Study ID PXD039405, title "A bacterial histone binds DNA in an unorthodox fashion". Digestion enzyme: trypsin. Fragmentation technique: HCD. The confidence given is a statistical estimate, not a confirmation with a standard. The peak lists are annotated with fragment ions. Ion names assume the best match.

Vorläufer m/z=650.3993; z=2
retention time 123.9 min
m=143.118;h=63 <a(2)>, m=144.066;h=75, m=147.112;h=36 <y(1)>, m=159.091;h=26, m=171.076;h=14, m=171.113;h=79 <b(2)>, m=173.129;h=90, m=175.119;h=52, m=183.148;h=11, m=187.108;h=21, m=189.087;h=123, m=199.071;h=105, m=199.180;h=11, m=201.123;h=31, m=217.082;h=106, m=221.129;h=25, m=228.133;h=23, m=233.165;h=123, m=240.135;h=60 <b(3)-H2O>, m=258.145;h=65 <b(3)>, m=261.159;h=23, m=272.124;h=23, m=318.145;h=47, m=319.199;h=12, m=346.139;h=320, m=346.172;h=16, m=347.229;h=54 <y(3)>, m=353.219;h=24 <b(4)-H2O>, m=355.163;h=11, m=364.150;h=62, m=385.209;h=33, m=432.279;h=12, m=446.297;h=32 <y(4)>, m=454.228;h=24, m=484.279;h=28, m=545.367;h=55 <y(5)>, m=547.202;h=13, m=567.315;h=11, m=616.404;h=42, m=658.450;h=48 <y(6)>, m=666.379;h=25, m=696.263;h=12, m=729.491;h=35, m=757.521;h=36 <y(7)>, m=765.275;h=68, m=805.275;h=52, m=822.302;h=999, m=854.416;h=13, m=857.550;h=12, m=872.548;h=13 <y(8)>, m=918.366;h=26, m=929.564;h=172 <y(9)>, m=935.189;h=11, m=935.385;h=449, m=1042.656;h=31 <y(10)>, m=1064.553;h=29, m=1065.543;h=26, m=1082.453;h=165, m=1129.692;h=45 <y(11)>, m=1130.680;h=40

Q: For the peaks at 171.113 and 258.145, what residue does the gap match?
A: The residue mass of serine (S) is 87.032, which matches the gap of 87.032.

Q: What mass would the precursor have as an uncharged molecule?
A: 1298.784 Da. Working: subtract the proton mass 1.00728 from the m/z, then multiply by 2.

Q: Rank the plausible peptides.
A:
#1 VASIGDVIVVSIK	99%
Likely also present: TSDLDTGSSEVQIALLTAK (3+, m/z 650.34): b(2) 189.087, y(3) 319.199, y(4) 432.279, y(6) 616.404, y(7) 729.491, y(8) 857.550